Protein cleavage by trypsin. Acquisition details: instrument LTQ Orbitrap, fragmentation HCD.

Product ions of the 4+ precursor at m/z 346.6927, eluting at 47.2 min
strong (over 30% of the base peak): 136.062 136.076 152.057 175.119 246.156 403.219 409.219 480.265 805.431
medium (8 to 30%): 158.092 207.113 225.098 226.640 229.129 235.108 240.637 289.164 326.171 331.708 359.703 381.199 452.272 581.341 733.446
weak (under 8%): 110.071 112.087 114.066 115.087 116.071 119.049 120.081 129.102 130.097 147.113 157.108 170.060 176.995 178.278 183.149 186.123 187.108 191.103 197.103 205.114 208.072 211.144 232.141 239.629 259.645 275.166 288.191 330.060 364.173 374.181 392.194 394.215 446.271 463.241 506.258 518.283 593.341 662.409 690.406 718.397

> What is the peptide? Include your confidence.
SHRVPLDVAYAR, 99%

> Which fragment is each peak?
[(110.071, "imm(H)"), (112.087, "imm(R-NH3)"), (136.076, "imm(Y)"), (157.108, "y(1)-H2O+"), (158.092, "y(1)-NH3+"), (175.119, "y(1)+"), (183.149, "int. PL-CO"), (191.103, "b(3)++"), (197.103, "a(2)+"), (205.114, "y(3)++"), (207.113, "int. AY-CO"), (211.144, "int. PL"), (225.098, "b(2)+"), (229.129, "y(2)-NH3+"), (235.108, "int. AY"), (240.637, "b(4)++"), (246.156, "y(2)+"), (289.164, "b(5)++"), (326.171, "int. PLD"), (364.173, "b(3)-NH3+"), (381.199, "b(3)+"), (392.194, "y(3)-NH3+"), (394.215, "b(7)-H2O++"), (403.219, "b(7)++"), (409.219, "y(3)+"), (452.272, "a(4)+"), (463.241, "b(4)-NH3+"), (480.265, "b(4)+"), (662.409, "a(6)+"), (690.406, "b(6)+"), (805.431, "b(7)+")]

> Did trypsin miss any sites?
Yes: after R3 (1 in all).

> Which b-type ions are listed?
b2, b3, b4, b5, b6 and b7.